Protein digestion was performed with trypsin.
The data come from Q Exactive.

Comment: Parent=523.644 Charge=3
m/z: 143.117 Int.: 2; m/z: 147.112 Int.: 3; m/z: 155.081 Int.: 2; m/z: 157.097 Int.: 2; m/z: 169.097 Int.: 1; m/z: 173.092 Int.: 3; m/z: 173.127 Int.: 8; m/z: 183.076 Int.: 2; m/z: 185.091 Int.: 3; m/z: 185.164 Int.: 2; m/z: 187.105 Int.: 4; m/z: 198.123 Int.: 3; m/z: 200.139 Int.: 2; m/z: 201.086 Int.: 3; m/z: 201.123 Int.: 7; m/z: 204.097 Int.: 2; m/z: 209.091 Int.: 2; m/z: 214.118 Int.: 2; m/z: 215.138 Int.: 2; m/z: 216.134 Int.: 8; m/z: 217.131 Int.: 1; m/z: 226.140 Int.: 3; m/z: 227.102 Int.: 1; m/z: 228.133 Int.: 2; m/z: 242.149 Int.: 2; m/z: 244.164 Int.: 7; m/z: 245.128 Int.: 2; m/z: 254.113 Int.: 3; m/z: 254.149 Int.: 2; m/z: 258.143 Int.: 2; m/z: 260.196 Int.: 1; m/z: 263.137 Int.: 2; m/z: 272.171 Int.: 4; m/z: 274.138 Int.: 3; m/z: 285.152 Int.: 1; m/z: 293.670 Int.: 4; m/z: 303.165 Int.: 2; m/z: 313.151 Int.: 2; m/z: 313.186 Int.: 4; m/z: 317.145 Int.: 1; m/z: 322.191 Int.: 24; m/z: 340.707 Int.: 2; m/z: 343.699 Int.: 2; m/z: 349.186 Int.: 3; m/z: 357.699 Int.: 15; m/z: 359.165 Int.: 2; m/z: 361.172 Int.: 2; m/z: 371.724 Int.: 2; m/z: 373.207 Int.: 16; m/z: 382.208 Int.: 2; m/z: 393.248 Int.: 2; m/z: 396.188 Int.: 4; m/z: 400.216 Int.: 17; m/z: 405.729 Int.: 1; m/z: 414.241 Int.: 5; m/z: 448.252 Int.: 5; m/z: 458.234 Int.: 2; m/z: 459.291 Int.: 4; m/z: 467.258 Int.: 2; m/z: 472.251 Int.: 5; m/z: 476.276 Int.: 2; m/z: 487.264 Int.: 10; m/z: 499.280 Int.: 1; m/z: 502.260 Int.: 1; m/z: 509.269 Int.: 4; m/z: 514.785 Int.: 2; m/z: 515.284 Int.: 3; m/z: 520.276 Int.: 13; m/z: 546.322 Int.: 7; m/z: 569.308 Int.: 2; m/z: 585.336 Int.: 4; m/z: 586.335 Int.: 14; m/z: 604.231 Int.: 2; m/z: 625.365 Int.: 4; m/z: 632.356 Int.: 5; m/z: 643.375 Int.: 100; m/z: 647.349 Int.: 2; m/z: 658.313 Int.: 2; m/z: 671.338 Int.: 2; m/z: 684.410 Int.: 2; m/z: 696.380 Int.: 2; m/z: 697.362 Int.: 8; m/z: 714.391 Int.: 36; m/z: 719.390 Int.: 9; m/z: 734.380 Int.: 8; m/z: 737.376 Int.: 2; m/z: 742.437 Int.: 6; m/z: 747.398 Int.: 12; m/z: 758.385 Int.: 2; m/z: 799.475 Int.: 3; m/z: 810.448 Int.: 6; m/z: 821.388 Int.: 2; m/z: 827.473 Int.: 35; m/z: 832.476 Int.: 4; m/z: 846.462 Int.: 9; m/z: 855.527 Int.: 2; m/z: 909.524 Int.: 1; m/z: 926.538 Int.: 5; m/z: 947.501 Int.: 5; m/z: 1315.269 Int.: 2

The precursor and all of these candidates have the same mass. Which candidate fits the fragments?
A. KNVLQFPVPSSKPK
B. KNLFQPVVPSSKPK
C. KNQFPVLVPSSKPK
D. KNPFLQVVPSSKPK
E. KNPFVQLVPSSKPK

Candidate E. b and y ions with a match: 11 for A, 11 for B, 14 for C, 12 for D and 17 for E.

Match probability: 99%
Identified fragments: y1 at 147.112, y2 at 244.164, y4 at 459.291, y5 at 546.322, y6 at 643.375, y6++ at 322.191, y7 at 742.437, y7++ at 371.724, y8 at 855.527, b4 at 487.264, b5 at 586.335, b5++ at 293.670, b6 at 714.391, b6++ at 357.699, b7 at 827.473, b7++ at 414.241, b8 at 926.538, y6-H2O at 625.365, y6-H2O++ at 313.186, b5-NH3 at 569.308, b6-H2O at 696.380, b6-NH3 at 697.362, b6-NH3++ at 349.186, b7-NH3 at 810.448, b7-NH3++ at 405.729, b8-NH3 at 909.524, a7 at 799.475, int. PS-CO at 157.097, int. PS at 185.091, int. SK-H2O at 198.123, int. VQ-CO at 200.139, int. SK at 216.134, int. PF-CO at 217.131, int. VQ at 228.133, int. QL at 242.149, int. PF at 245.128, int. SSK-H2O at 285.152, int. SSK at 303.165, int. PSSK at 400.216, int. PFVQ at 472.251, int. PFVQL at 585.336, int. PFVQLV at 684.410
Probable second peptide in the scan: VDISGVTLDK (2+, m/z 523.79): y6 at 632.356, y7 at 719.390, y8 at 832.476, y9 at 947.501